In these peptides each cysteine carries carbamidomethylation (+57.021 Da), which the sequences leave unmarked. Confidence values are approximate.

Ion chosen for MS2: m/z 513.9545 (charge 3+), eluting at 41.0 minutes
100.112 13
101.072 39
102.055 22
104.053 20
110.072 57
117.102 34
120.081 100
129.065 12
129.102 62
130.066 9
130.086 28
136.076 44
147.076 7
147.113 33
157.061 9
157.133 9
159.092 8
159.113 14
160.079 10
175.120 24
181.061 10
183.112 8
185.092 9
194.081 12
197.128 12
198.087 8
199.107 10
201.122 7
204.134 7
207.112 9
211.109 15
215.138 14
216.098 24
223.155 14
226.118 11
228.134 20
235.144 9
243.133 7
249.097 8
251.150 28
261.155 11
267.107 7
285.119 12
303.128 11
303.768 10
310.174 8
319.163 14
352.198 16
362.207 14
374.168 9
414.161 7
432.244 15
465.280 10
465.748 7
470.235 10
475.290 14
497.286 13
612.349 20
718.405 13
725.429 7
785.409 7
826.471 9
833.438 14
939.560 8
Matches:
#1 VQSSQALTLHLTNK | confident
Chemical formula: C66H114N20O22
Calculated mass: 1538.8417 Da
Intensity explained: 39%
Bonds covered: 9 of 13
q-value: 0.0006
Neutral mass: 1538.842 Da
Peak assignments:
* 101.07 = Q immonium
* 110.07 = H immonium
* 129.10 = y_1-18
* 130.09 = y_1-17
* 147.11 = y_1
* 211.11 = b_2-17
* 228.13 = b_2
* 261.16 = y_2
* 285.12 = internal QSS-18
* 303.13 = internal QSS
* 352.20 = internal TLH
* 362.21 = y_3
* 374.17 = internal SSQA
* 465.28 = internal LTLH
* 475.29 = y_4
* 497.29 = y_9-17^2+
* 612.35 = y_5
* 725.43 = y_6
* 826.47 = y_7
* 939.56 = y_8

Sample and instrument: In terms of species, the sample is from Drosophila melanogaster. The sample: extract: affinity pull-down. Peptides were generated by digestion with trypsin. Instrument: Q Exactive, HCD.